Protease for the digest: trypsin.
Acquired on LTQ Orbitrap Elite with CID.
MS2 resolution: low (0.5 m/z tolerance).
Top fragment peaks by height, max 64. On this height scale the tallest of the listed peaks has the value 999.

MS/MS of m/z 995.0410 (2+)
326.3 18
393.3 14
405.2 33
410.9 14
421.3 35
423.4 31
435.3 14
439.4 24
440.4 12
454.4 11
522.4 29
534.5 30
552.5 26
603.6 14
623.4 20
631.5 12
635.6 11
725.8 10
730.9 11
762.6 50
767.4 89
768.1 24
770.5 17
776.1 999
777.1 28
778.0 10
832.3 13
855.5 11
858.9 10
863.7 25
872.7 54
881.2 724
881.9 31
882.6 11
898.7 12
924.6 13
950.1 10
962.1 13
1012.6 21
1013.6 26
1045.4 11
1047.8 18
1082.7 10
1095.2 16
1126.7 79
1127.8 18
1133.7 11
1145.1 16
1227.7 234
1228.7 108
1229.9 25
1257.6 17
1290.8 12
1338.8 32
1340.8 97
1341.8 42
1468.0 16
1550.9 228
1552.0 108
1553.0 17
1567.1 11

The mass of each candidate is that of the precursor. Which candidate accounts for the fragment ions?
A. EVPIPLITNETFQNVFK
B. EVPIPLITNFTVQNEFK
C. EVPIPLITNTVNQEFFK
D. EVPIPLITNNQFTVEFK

Answer: D (EVPIPLITNNQFTVEFK).

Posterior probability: 99%
Ion assignments: 405.2 [y3-H2O], 421.3 [b4-H2O], 423.4 [y3], 439.4 [b4], 522.4 [y4], 623.4 [y5], 762.6 [b7], 767.4 [y13-H2O++ or y13-NH3++], 770.5 [y6], 776.1 [y13++], 863.7 [b8], 881.2 [y15++], 1012.6 [y8], 1126.7 [y9], 1127.8 [y9 13C], 1227.7 [y10], 1228.7 [y10 13C], 1338.8 [a12], 1340.8 [y11], 1341.8 [y11 13C], 1550.9 [y13], 1552.0 [y13 13C]